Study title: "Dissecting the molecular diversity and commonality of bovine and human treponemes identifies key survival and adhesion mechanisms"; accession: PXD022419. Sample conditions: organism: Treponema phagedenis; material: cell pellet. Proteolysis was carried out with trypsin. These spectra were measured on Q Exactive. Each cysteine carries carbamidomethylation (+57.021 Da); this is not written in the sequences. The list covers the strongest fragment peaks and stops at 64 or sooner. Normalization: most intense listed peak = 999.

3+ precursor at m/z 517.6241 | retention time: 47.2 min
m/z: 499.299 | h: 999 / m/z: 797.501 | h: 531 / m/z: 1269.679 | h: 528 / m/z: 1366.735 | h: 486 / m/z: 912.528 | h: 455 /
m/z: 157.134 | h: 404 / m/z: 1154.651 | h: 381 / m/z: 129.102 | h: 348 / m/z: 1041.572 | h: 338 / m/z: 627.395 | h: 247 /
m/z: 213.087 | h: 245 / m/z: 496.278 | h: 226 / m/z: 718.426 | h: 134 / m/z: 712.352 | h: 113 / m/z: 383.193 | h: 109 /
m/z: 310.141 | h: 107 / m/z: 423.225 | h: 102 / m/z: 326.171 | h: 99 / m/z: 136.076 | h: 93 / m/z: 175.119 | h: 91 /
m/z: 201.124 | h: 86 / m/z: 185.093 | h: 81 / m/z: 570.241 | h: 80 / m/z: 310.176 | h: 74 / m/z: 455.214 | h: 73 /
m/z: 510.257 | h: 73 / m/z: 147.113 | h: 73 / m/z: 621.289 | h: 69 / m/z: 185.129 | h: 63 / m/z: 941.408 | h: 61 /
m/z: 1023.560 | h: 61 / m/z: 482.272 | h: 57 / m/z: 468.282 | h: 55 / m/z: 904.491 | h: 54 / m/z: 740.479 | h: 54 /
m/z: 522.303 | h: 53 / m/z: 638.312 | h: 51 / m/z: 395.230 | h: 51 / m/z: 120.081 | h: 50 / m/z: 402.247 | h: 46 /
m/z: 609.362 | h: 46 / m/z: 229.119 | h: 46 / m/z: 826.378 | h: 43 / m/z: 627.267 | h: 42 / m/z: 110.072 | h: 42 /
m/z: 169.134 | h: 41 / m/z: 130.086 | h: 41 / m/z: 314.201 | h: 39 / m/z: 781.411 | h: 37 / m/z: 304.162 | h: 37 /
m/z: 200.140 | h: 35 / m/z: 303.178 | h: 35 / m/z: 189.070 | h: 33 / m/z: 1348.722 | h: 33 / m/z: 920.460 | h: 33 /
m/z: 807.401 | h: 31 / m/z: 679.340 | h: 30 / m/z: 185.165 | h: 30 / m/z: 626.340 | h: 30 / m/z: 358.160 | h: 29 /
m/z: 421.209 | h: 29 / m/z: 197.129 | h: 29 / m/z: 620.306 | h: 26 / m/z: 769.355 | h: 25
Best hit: AIPDLEDGLKPVQR
Reliability: secure, 99%
Close rivals: n/a
Modified residues: none | Chemical formula: C68H115N19O22 | Theoretical neutral mass: 1549.8464 Da | Error: +2.6 ppm | Cleavages seen: 12 of 13 | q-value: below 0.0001 | Measured neutral mass: 1549.850 Da
Fragment ions: 157.134 a2, 169.134 int PV-CO, 175.119 y1, 185.093 int PD-CO, 185.129 b2, 197.129 int PV, 201.124 int DL-CO, 213.087 int PD, 229.119 int DL, 303.178 y2, 314.201 y5^2, 326.171 int IPD, 358.160 int DLE, 402.247 y3, 455.214 int PDLE, 482.272 y4-NH3, 499.299 y4, 570.241 int PDLED, 626.340 y11-H2O^2, 627.267 int PDLEDG, 627.395 y5, 740.479 y6, 797.501 y7, 912.528 y8, 1023.560 y9-H2O, 1041.572 y9, 1154.651 y10, 1269.679 y11, 1348.722 y12-H2O, 1366.735 y12